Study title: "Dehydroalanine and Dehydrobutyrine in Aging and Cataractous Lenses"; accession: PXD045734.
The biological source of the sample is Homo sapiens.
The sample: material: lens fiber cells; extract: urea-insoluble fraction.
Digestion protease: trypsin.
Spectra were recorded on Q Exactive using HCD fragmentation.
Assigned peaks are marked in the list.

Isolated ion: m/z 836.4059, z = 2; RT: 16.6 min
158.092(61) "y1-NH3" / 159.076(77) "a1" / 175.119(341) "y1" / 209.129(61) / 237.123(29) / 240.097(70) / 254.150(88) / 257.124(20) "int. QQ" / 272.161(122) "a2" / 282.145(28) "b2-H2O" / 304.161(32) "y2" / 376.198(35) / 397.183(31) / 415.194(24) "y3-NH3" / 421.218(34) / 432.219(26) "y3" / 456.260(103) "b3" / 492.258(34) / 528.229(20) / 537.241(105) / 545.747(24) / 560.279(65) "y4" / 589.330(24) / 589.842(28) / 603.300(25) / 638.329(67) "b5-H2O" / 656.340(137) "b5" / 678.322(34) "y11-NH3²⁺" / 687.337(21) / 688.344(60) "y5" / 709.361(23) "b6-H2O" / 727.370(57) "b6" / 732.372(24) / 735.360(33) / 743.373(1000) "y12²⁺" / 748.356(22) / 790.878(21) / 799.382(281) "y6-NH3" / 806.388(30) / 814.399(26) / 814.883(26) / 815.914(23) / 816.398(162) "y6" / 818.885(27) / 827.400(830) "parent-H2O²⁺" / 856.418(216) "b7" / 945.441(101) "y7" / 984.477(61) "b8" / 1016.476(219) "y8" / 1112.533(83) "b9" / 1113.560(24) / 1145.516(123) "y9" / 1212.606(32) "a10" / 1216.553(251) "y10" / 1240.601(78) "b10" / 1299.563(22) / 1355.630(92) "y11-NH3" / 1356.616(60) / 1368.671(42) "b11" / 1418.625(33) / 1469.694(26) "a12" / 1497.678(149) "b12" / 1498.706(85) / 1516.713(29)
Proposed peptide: [Carbamidomethyl]-EIRAEAEQQQQER
Confidence: fair, 75%
Close rivals: E[Carbamidomethyl]IRAEAEQQQQER (speculative, 10%)
Localization is not certain.
Measured neutral mass: 1670.797 Da